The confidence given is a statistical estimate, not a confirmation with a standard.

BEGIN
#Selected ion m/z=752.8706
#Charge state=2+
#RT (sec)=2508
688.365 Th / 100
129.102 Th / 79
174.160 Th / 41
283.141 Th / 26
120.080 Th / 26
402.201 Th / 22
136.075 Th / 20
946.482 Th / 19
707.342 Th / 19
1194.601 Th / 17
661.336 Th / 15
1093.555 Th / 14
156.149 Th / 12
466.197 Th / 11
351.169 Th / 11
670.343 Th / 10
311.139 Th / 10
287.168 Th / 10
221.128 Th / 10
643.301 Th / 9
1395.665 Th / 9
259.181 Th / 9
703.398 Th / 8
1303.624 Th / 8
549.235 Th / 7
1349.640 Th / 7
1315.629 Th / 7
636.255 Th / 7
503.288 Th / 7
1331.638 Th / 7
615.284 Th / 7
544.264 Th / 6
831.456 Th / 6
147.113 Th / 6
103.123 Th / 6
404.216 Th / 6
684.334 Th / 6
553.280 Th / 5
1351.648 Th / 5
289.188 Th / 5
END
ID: FYTFDQTVVDAAK (confidence 0.99)
Chemical formula: C70H101N15O22; Calculated mass: 1503.7246 Da; Precursor mass error: +1.4 ppm; Matched intensity: 40%; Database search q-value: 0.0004; Observed mass: 1503.727 Da
Annotated peaks:
147.11,y1
289.19,y3
404.22,y4
503.29,y5
703.40,y7
831.46,y8
946.48,y9
1093.56,y10
1194.60,y11
311.14,b2
129.10,y1-H2O
283.14,a2
120.08,imm F
136.08,imm Y

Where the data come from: Enzyme used for proteolysis: trypsin.